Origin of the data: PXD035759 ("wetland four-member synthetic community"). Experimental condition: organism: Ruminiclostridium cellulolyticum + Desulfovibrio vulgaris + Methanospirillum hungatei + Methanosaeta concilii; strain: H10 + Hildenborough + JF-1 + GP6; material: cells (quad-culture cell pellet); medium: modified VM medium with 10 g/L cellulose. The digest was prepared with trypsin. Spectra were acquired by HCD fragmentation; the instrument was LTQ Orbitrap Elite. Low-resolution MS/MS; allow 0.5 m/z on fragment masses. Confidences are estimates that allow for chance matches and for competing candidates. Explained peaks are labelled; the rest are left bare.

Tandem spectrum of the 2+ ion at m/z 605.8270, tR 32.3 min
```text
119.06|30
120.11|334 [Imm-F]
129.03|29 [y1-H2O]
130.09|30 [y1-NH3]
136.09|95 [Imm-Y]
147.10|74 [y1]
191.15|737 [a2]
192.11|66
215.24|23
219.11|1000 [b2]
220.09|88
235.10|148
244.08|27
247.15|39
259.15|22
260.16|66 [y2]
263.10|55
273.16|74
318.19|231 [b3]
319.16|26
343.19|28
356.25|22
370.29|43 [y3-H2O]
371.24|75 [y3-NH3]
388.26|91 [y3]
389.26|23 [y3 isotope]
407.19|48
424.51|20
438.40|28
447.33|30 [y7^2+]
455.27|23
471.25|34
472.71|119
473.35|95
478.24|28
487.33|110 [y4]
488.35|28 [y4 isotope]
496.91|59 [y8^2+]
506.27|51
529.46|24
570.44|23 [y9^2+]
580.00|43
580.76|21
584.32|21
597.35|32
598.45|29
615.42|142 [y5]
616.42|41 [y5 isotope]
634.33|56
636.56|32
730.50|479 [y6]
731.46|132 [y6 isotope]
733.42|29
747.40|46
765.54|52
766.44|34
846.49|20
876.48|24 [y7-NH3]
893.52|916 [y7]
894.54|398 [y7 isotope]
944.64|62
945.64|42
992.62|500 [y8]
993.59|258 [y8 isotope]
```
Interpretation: AFVYDQVQIK
Est. probability: 0.99
Calculated monoisotopic mass: 1209.6394 Da | Error: +0.1 ppm | Observed mass: 1209.639 Da | Peptide ends: one end was not made by the enzyme